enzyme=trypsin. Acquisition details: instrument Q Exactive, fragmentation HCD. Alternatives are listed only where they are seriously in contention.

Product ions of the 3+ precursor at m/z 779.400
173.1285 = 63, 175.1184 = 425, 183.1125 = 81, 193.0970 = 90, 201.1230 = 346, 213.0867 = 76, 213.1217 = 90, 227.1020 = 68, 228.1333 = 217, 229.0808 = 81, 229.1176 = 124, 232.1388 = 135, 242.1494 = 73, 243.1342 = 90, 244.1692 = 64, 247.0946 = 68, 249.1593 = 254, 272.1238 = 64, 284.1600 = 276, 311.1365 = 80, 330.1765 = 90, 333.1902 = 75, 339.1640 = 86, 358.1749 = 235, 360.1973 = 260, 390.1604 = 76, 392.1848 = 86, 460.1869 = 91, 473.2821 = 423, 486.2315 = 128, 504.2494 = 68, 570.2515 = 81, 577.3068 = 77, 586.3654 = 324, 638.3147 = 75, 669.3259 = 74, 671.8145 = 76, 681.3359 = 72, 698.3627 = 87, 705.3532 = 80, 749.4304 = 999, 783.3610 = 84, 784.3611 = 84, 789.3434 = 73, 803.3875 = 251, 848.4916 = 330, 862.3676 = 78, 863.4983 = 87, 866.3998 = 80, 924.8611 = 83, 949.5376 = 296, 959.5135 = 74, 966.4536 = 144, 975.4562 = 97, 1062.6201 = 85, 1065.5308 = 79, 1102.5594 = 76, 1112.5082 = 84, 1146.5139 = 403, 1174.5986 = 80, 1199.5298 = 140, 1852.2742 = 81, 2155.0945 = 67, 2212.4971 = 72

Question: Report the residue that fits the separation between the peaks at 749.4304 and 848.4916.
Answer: Gap of 99.0612 observed, consistent with residue mass 99.0684 for valine (V).

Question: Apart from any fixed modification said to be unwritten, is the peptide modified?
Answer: Nope.

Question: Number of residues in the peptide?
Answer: Its length is 21 residues.

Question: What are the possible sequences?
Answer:
- GAPPYPDVNTFDITVYLLQGR (confidence 0.99)

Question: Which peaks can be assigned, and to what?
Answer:
ion	m/z
y6+	749.4304
y1+	175.1184
y4+	473.2821
y7+	848.4916
y5+	586.3654
y8+	949.5376
y3+	360.1973
int(PPY)	358.1749
y2+	232.1388
b5+	486.2315
y9+	1062.6201
int(PPYPD)	570.2515

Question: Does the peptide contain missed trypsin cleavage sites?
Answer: Missed cleavages: none.